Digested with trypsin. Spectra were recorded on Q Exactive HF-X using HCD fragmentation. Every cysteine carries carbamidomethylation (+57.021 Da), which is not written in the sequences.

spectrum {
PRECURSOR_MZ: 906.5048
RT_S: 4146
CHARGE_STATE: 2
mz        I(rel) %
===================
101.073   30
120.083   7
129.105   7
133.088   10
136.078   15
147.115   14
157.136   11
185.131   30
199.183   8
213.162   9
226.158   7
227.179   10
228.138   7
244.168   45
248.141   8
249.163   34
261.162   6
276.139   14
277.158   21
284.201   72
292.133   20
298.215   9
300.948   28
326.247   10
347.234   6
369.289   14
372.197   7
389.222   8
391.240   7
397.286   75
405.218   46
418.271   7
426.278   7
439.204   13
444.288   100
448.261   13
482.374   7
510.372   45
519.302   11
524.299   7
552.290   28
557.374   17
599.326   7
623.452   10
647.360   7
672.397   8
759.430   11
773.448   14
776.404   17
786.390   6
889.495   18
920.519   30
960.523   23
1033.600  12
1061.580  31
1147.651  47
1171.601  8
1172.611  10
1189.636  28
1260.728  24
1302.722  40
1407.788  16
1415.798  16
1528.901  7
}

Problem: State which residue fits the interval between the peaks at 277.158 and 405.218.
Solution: The distance between the peaks is 128.060, which fits the residue mass of glutamine (Q), 128.059.

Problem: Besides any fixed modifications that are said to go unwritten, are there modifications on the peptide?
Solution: None to report.

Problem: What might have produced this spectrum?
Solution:
- IYQFINLFTDIPSLK, 90%

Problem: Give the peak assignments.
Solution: 101.073 = immonium Q; 120.083 = immonium F; 129.105 = y1-H2O; 136.078 = immonium Y; 147.115 = y1; 249.163 = a2; 277.158 = b2; 347.234 = y3; 389.222 = int. QFI; 405.218 = b3; 426.278 = y4-H2O; 439.204 = int. YQF; 444.288 = y4; 552.290 = b4; 557.374 = y5; 647.360 = b5-H2O; 672.397 = y6; 759.430 = y13-H2O^2+; 773.448 = y7; 920.519 = y8; 1033.600 = y9; 1147.651 = y10; 1260.728 = y11; 1407.788 = y12
Probable co-eluting peptide: AIVLILQTALEQAGFPK (2+), giving 185.131 = b2; 244.168 = y2; 284.201 = b3; 391.240 = y3; 397.286 = b4; 448.261 = y4; 510.372 = b5; 519.302 = y5; 623.452 = b6; 776.404 = y7; 889.495 = y8; 960.523 = y9; 1061.580 = y10; 1189.636 = y11; 1302.722 = y12; 1415.798 = y13; 1528.901 = y14